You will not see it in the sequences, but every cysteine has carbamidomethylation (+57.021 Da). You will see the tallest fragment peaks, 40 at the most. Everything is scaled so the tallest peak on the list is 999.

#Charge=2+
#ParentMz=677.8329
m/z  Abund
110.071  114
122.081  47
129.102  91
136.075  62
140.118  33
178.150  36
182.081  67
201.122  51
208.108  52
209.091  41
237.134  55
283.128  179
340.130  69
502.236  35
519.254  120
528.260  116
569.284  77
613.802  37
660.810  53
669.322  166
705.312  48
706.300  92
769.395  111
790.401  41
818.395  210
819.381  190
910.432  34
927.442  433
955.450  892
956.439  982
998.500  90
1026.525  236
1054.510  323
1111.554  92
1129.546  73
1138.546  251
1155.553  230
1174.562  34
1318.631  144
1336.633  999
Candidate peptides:
1. QPMTQHLHVTY, probability 0.99
Modified residues: none
Formula: C60H91N17O17S
Calculated mass: 1353.6500 Da
Matched intensity: 59%
Bond coverage: 7 of 10
Protein: Peroxynitrite isomerase THAP4 (THAP4, Q8WY91)
Location: 562-572
Precursor neutral mass: 1353.651 Da
Explained peaks:
956.439  b8-NH3
955.450  b8-H2O
1054.510  b9-H2O
818.395  b7-H2O
819.381  b7-NH3
283.128  y2
669.322  precursor-NH3(2+)
519.254  y4
528.260  b9-NH3(2+)
110.071  Imm-H
769.395  y6
706.300  b6-NH3
998.500  y8
1129.546  y9
340.130  b3-NH3
182.081  y1
136.075  Imm-Y
237.134  HV internal
208.108  b2-H2O
201.122  VT internal
705.312  b6-H2O
209.091  b2-NH3
613.802  y10(2+)

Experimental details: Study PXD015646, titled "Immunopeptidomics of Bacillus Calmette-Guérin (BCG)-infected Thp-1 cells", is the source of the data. The samples were not digested with a protease. Mass spectrometer used: Orbitrap Fusion Lumos.